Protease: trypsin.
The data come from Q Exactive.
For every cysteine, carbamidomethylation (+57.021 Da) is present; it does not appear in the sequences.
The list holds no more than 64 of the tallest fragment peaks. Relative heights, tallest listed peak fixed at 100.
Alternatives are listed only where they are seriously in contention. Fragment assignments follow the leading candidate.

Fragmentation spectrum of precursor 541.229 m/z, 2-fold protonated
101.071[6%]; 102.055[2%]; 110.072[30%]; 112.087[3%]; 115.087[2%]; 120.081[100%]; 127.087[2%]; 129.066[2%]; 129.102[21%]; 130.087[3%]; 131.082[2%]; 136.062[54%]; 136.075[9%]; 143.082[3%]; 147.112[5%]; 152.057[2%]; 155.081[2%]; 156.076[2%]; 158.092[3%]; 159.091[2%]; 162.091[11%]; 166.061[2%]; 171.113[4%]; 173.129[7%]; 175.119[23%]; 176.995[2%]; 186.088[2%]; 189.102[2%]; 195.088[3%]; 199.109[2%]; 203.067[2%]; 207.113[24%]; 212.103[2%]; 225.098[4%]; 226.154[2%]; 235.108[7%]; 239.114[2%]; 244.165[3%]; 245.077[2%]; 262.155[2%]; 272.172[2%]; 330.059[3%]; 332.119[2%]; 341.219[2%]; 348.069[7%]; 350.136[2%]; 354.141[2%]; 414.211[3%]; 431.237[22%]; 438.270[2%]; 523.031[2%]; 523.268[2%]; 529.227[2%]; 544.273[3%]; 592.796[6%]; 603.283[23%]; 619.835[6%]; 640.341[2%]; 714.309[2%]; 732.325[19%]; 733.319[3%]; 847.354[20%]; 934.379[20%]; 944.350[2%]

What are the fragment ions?
* 175.12 = y_1 +R
* 431.24 = y_3 +QQ
* 603.28 = y_5 +GD
* 732.33 = y_6 +E
* 847.35 = y_7 +D
* 934.38 = y_8 +S
* 235.11 = b_2 +FS
* 350.14 = b_3 +D
* 158.09 = y_1-NH3
* 414.21 = y_3-NH3
* 714.31 = y_6-H2O
* 332.12 = b_3-H2O
* 207.11 = a_2
* 203.07 = int. SD
* 245.08 = int. DE
* 101.07 = Q immonium
* 102.06 = E immonium
* 112.09 = R-NH3 immonium
* 120.08 = F immonium

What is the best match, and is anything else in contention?
FSDEGDQQR
Match probability: 0.99

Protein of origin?
mRNA binding post-transcriptional regulator (NCU00768, Q7SFW1), residues 185 to 193.

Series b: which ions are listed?
b2 and b3.